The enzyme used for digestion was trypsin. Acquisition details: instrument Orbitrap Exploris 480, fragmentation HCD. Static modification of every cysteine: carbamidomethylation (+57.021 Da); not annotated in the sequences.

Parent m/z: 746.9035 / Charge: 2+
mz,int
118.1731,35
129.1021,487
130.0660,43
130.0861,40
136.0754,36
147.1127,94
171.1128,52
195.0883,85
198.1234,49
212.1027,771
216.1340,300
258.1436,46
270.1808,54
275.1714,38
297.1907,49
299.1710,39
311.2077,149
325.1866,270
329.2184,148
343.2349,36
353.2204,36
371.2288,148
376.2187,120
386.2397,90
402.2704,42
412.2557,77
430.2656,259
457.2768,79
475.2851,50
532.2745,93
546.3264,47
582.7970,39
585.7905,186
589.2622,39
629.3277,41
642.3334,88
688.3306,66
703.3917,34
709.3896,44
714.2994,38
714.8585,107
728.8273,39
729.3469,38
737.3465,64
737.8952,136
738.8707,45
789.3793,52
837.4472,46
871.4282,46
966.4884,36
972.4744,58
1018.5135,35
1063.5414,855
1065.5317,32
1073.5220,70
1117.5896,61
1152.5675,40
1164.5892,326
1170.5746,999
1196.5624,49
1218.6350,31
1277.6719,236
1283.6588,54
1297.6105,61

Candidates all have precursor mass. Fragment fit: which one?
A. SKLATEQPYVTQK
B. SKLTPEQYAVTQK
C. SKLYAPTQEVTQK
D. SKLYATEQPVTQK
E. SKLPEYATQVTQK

Select B (SKLTPEQYAVTQK). b and y ion matches: 13 for A, 20 for B, 13 for C, 13 for D and 13 for E.

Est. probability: 99%
Peaks accounted for:
147.1127 y1
275.1714 y2
376.2187 y3
475.2851 y4
546.3264 y5
709.3896 y6
837.4472 y7
966.4884 y8
1063.5414 y9
532.2745 y9 2+
1164.5892 y10
582.7970 y10 2+
1277.6719 y11
703.3917 y12 2+
216.1340 b2
329.2184 b3
430.2656 b4
1018.5135 b9
1117.5896 b10
1218.6350 b11
129.1021 y1-H2O
130.0861 y1-NH3
258.1436 y2-NH3
457.2768 y4-H2O
198.1234 b2-H2O
311.2077 b3-H2O
412.2557 b4-H2O
402.2704 a4
737.8952 p-H2O 2+
171.1128 int AV
343.2349 int KLT
589.2622 int PEQYA
688.3306 int PEQYAV
136.0754 imm(Y)